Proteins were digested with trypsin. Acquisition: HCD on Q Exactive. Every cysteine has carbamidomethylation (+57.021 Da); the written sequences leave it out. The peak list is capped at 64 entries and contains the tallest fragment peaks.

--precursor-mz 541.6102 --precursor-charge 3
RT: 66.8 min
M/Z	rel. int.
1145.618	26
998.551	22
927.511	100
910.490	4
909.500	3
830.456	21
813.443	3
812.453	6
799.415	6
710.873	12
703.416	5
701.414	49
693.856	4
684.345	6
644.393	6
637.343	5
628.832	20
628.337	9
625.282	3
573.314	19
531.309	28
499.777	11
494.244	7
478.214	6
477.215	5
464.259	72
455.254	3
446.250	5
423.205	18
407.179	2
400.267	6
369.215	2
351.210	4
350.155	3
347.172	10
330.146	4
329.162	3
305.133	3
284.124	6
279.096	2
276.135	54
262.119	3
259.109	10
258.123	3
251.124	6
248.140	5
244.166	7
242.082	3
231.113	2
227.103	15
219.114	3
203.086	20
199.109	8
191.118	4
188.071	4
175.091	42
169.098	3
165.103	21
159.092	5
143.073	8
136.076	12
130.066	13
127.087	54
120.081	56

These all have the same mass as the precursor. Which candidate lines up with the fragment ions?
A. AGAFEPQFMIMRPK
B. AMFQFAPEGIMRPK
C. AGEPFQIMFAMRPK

It's B: AMFQFAPEGIMRPK. Matches among the b and y ions: 5 for A, 19 for B and 3 for C.

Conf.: 0.99
Marked peaks:
- y8, 927.511
- y8++, 464.259
- imm. F, 120.081
- internal FQ, 276.135
- y6, 701.414
- a2, 175.091
- y4, 531.309
- y10, 1145.618
- y9, 998.551
- y7, 830.456
- b2, 203.086
- y11-NH3++, 628.832
- y10++, 573.314
- internal FQF, 423.205
- internal PE, 227.103
- y12++, 710.873
- y9++, 499.777
- internal QFA, 347.172
- y11-H2O++, 628.337
- internal PE-CO, 199.109
- y2, 244.166
- internal FQFA, 494.244
- y3, 400.267
- b4, 478.214
- y5, 644.393
- internal PEG, 284.124
- y7-H2O, 812.453
- y11++, 637.343
- internal FQ-CO, 248.140
- internal FA-CO, 191.118
- y6++, 351.210
- y8-NH3, 910.490
- internal FA, 219.114
- y8-H2O, 909.500
- b5, 625.282
- b3, 350.155
- internal AP, 169.098
- y8-H2O++, 455.254
- internal MFQ, 407.179